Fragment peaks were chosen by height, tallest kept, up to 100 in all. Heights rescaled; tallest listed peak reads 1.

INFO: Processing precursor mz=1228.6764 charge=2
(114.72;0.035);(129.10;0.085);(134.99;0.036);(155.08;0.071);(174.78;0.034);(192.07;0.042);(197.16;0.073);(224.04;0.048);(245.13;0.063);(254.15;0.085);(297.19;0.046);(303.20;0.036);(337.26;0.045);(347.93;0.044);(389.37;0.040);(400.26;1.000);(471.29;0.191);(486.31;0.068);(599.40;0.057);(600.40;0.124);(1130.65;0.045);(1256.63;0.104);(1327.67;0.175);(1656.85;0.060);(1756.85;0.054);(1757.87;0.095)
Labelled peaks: 303.20 (y3), 400.26 (y4), 471.29 (y5), 1256.63 (y13), 1327.67 (y14), 486.31 (b4), 599.40 (b5), 129.10 (y1-H2O), 337.26 (b3-H2O), 155.08 (int. PG), 245.13 (int. LM), 254.15 (int. PGV)
Assignment: KLLMLTTGGTIASVEGENGLAPGVK [0.90]
Mods: none
Formula: C107H186N28O35S
Error: +1.1 ppm
Protein match: L-asparaginase 1 (ansA, P26900)
Position in protein: 3-27
Taxon: Bacillus subtilis

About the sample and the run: Species sampled: Bacillus subtilis subsp. subtilis str. 168. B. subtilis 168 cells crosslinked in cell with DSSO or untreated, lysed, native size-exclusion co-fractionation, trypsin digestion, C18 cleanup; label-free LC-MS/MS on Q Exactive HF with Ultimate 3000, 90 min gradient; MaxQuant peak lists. Recorded for this sample: strain: 168. Digested with trypsin.